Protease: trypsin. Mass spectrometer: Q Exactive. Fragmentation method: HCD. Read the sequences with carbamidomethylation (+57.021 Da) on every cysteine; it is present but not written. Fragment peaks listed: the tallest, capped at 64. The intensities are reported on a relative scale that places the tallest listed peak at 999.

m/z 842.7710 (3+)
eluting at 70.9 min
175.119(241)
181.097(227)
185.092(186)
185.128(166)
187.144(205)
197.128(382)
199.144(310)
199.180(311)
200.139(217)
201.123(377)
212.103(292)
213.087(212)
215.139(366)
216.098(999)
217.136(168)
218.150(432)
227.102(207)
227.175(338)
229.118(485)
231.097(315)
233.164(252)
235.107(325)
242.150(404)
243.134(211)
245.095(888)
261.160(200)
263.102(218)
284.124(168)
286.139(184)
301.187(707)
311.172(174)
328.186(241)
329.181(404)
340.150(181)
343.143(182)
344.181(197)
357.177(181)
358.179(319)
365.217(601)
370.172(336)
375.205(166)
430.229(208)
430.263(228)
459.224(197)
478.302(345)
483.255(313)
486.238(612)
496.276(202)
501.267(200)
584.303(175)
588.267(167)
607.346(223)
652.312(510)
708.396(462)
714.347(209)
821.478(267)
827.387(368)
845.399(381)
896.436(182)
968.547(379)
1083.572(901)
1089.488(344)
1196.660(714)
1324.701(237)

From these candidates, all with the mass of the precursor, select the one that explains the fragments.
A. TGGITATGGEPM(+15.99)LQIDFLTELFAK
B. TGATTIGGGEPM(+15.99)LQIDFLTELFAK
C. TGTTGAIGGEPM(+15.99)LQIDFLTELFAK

The answer is A, TGGITATGGEPM(+15.99)LQIDFLTELFAK. The counts of b and y ions that match are 15 for A, 12 for B and 12 for C.

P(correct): 99%
Assigned peaks: 218.150 is y2 | 365.217 is y3 | 478.302 is y4 | 607.346 is y5 | 708.396 is y6 | 821.478 is y7 | 968.547 is y8 | 1083.572 is y9 | 1196.660 is y10 | 216.098 is b3 | 329.181 is b4 | 430.229 is b5 | 501.267 is b6 | 845.399 is b10 | 1089.488 is b12 | 200.139 is y2-H2O | 201.123 is y2-NH3 | 311.172 is b4-H2O | 483.255 is b6-H2O | 584.303 is b7-H2O | 827.387 is b10-H2O | 301.187 is a4 | 187.144 is internal IT-CO | 197.128 is internal IT-H2O | 213.087 is internal TE-H2O | 215.139 is internal IT | 227.102 is internal EP | 229.118 is internal ID | 231.097 is internal TE | 233.164 is internal FL-CO | 235.107 is internal DF-CO | 242.150 is internal LQ | 243.134 is internal EL | 245.095 is internal PM(+15.99) | 261.160 is internal FL | 263.102 is internal DF | 284.124 is internal GEP | 344.181 is internal LTE | 357.177 is internal QID | 358.179 is internal PM(+15.99)L | 486.238 is internal PM(+15.99)LQ | 714.347 is internal PM(+15.99)LQID